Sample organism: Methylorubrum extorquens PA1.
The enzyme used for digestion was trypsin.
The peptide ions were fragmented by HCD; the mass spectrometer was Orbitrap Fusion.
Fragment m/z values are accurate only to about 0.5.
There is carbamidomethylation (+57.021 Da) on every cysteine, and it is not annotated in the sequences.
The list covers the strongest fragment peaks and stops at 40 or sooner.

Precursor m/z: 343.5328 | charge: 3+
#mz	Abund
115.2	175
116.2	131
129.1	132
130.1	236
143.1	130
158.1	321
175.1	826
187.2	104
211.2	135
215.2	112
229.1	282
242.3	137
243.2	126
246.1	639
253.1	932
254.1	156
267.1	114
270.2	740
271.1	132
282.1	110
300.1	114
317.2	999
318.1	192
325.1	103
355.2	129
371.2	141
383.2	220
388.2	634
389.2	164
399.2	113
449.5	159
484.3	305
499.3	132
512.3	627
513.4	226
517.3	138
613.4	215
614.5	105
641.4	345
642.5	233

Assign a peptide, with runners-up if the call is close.
LRIEEAAAR (confident)

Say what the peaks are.
175.1 y1; 246.1 y2; 317.2 y3; 388.2 y4; 517.3 y5; 270.2 b2; 383.2 b3; 512.3 b4; 641.4 b5; 158.1 y1-17; 229.1 y2-17; 499.3 y5-18; 242.3 a2; 355.2 a3; 371.2 y4-17 or y7-18^2; 389.2 y4 isotope; 513.4 b4 isotope